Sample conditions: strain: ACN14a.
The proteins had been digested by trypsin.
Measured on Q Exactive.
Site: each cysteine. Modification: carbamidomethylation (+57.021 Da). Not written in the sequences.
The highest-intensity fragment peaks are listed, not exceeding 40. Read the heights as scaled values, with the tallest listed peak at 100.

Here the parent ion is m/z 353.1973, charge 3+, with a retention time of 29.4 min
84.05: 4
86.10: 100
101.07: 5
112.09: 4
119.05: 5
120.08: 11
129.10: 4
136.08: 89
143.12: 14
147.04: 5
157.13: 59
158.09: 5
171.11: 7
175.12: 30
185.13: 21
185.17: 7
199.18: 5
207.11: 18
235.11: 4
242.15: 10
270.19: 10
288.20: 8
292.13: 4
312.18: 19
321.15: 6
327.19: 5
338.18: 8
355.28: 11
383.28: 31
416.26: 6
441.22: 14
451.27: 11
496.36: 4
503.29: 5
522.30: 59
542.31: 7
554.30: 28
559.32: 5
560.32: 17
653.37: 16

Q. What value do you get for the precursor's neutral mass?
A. Using (m/z − 1.00728) × 3, the mass is 1056.570 Da.

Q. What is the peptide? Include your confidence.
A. YAGLVLEHR (0.99)

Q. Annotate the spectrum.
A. 175.12 = y1; 312.18 = y2; 441.22 = y3; 554.30 = y4; 653.37 = y5; 327.19 = y5²⁺; 235.11 = b2; 292.13 = b3; 158.09 = y1-NH3; 207.11 = a2; 143.12 = GL-CO internal; 171.11 = GL internal; 242.15 = AGL internal; 84.05 = imm E-H2O; 86.10 = imm L/I; 112.09 = imm R-NH3; 136.08 = imm Y

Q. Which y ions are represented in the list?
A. y1, y2, y3, y4 and y5.

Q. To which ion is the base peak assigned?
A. m/z 86.10 is imm L/I: the immonium ion of leucine or isoleucine.

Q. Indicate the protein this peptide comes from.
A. Transcriptional regulator (GntR-family) (FRAAL4915, Q0RG33), residues 86 to 94; it is shared, with other genes numbering 1.